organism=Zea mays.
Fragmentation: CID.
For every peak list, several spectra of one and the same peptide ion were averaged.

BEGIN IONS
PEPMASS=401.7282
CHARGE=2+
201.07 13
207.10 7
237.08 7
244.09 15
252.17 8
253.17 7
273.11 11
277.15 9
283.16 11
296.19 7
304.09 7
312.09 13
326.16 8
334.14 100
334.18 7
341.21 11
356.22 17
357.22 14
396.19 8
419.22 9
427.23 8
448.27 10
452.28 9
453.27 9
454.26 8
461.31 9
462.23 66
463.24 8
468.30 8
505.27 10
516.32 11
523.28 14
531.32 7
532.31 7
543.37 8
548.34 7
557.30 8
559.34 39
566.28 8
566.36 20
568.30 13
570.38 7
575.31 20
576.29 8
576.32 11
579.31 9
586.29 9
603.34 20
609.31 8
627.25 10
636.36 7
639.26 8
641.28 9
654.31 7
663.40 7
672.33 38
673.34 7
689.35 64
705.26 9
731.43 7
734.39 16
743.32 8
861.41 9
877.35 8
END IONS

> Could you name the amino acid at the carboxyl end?
Methionine, written M.

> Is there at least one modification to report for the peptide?
No, there is none to report.

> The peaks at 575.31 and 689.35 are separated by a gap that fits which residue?
gap=114.04; residue=asparagine (N); residue mass=114.04

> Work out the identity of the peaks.
237.08 [y2], 334.14 [y3], 341.21 [b3], 356.22 [NLK internal], 452.28 [b4-17], 453.27 [NLKP internal], 462.23 [y4], 463.24 [y4 13C], 548.34 [b5-18], 557.30 [y5-18], 566.36 [b5], 575.31 [y5], 576.32 [y5 13C], 636.36 [b6-17], 672.33 [y6-17], 673.34 [y6-17 13C], 689.35 [y6]

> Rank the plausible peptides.
LNLKPSM - firm

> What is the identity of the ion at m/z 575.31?
The ion y5 gives the peak at m/z 575.31; it corresponds to the last 5 residues (LKPSM), charge 1+.

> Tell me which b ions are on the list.
b3 and b5.

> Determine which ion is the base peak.
m/z: 334.14 | Ion: y3 | Description: the last 3 residues (PSM), charge 1+

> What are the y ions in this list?
y2, y3, y4, y5 and y6.